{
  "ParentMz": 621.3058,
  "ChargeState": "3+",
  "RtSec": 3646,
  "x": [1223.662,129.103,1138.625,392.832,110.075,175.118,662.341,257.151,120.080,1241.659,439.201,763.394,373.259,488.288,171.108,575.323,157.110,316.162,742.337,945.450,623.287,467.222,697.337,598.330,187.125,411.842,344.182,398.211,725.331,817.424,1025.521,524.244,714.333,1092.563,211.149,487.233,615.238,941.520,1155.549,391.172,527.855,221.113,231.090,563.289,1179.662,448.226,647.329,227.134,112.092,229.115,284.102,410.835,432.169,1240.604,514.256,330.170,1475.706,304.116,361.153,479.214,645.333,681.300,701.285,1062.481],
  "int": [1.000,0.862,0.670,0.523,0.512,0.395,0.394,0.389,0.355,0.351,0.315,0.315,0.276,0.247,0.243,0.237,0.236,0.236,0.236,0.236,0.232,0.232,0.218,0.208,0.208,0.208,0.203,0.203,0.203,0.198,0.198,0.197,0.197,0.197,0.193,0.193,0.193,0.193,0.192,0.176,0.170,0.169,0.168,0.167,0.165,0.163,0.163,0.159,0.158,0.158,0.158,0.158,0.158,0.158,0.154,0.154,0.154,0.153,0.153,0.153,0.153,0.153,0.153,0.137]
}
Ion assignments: Imm-H at 110.075, Imm-F at 120.080, a2+ at 129.103, y1-H2O+ at 157.110, y1+ at 175.118, int(SEL) at 330.170, int(ELT) at 344.182, y3+ at 373.259, y4+ at 488.288, y5+ at 575.323, b6+ at 623.287, y6-NH3+ at 645.333, y6+ at 662.341, y7+ at 763.394, y10+ at 1092.563
Best candidate: GVDDVHFSELTSSDVVR
Match confidence: probable, 90%
Mass error: +5.5 ppm
Bonds covered: 8 of 16
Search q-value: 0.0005
Protein match: PhoH-like protein (Cgl2288, Q8NNB6)
Location: 303-319
Taxon: Corynebacterium glutamicum
Order not shown by the fragments: G1-H6, S8-L10

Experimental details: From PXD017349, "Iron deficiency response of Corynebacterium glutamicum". Taxon: Corynebacterium glutamicum ATCC 13032. Recorded for this sample: strain: ATCC 13032; genotype: wild type; material: cells; medium: glucose minimal medium; time: late exponential phase; treatment: regular iron; dose: 36 µM iron. Digestion enzyme: trypsin. Note that the instrument was TripleTOF 6600.